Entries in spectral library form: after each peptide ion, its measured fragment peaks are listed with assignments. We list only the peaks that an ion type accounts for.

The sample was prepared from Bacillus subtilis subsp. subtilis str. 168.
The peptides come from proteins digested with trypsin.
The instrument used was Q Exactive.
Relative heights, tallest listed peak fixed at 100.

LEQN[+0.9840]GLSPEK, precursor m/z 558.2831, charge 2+
101.072 (rel. int. 24) = Q immonium, 102.056 (rel. int. 15) = E immonium
129.102 (rel. int. 29) = y1-H2O, 130.087 (rel. int. 15) = y1-NH3
147.113 (rel. int. 34) = y1, 173.129 (rel. int. 55) = int(LS-CO)
185.093 (rel. int. 5) = int(SP), 199.108 (rel. int. 5) = int(PE-CO)
201.124 (rel. int. 25) = int(LS), 215.139 (rel. int. 100) = a2
227.103 (rel. int. 12) = int(PE), 243.134 (rel. int. 46) = b2
258.144 (rel. int. 7) = y2-H2O, 276.156 (rel. int. 6) = y2
314.134 (rel. int. 3) = int(SPE), 355.198 (rel. int. 5) = y3-H2O
371.192 (rel. int. 4) = b3, 373.208 (rel. int. 78) = y3
460.240 (rel. int. 43) = y4, 630.349 (rel. int. 23) = y6
745.374 (rel. int. 55) = y7, 855.424 (rel. int. 42) = y8-H2O
856.406 (rel. int. 49) = y8-NH3, 873.433 (rel. int. 21) = y8
1002.478 (rel. int. 9) = y9
Probability: 99%